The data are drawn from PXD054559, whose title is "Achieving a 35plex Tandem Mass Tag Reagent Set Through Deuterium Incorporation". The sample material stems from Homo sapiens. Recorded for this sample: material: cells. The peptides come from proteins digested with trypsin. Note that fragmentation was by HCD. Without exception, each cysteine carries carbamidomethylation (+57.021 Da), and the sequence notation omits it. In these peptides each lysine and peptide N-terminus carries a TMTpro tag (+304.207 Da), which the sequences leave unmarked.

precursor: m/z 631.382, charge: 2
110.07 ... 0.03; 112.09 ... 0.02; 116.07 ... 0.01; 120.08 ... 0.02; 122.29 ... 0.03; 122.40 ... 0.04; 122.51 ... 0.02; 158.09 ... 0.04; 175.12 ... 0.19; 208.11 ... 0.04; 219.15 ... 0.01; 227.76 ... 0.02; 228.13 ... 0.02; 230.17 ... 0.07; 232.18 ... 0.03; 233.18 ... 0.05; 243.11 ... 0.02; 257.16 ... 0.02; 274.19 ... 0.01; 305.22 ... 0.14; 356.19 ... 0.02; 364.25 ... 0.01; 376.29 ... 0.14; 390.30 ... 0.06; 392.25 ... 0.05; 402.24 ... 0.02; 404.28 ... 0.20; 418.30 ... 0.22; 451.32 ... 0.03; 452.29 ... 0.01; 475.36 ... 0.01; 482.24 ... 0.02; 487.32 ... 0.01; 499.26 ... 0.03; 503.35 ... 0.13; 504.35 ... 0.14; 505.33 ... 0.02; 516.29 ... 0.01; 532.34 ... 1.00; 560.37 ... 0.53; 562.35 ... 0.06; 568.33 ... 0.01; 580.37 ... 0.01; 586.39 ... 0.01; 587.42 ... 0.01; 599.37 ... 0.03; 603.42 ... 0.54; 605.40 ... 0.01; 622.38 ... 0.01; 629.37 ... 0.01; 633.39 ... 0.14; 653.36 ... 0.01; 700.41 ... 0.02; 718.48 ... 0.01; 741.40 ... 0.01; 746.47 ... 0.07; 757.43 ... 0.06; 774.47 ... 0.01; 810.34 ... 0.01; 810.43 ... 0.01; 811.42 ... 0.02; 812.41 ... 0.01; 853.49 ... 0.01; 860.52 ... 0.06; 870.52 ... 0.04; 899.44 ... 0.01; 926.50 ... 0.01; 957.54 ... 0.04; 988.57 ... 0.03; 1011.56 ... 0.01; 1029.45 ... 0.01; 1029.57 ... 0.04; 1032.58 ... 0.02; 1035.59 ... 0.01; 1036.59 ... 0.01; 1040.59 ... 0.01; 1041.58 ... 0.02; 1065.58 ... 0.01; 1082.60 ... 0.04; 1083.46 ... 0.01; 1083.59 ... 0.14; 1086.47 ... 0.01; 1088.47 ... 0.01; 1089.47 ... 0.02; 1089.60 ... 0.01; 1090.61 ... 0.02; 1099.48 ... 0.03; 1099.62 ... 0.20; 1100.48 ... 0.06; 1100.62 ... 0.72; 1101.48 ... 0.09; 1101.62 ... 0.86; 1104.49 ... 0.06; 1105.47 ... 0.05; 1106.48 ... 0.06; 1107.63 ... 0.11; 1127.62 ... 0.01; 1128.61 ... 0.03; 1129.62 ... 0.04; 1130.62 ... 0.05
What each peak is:
175.12  y1
274.19  y2
402.24  y3
516.29  y4
629.37  y5
700.41  y6
757.43  y7
870.52  y8
392.25  b1
505.33  b2
562.35  b3
633.39  b4
746.47  b5
860.52  b6
988.57  b7
158.09  y1-17
257.16  y2-17
499.26  y4-17
853.49  y8-17
487.32  b2-18
364.25  a1
718.48  a5
622.38  prec-18^2
112.09  R-17 immonium
305.22  whole tag
Shortlist:
1) SIGALNQVR (strong)
PTMs: only the fixed ones
Molecular formula: C48[13C]7H97N15[15N]2O16
Explained intensity: 14%
Bonds covered: 8 of 8
From protein: Intermediate conductance calcium-activated potassium channel protein 4 (KCNN4, O15554)
Neutral mass: 1260.749 Da
Residues whose order the peaks leave open: none